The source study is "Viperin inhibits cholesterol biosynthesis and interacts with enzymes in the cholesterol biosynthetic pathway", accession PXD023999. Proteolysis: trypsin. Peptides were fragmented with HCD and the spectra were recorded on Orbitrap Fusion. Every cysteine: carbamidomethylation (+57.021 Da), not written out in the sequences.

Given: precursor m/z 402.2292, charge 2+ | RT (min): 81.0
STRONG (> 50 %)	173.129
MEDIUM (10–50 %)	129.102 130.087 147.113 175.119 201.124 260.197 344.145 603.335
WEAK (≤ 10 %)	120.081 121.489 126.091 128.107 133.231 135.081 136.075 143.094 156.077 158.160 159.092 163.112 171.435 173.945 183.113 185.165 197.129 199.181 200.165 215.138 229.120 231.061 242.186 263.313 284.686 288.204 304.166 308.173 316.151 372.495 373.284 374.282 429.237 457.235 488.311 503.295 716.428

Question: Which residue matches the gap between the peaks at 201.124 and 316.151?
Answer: The observed gap, 115.027, agrees with the residue mass of aspartate (D), 115.027.

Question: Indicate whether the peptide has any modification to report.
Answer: No reportable modification.

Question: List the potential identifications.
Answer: SLDDIIK, high

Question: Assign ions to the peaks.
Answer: 173.129 a2+ | 344.145 int LDD | 603.335 y5+ | 260.197 y2+ | 147.113 y1+ | 129.102 y1-H2O+ | 201.124 b2+ | 130.087 y1-NH3+ | 231.061 int DD | 488.311 y4+ | 316.151 b3+ | 373.284 y3+ | 242.186 y2-H2O+ | 716.428 y6+ | 229.120 int LD | 183.113 b2-H2O+

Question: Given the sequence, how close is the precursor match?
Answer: The theoretical m/z is 402.2291, which gives an error of +0.3 ppm.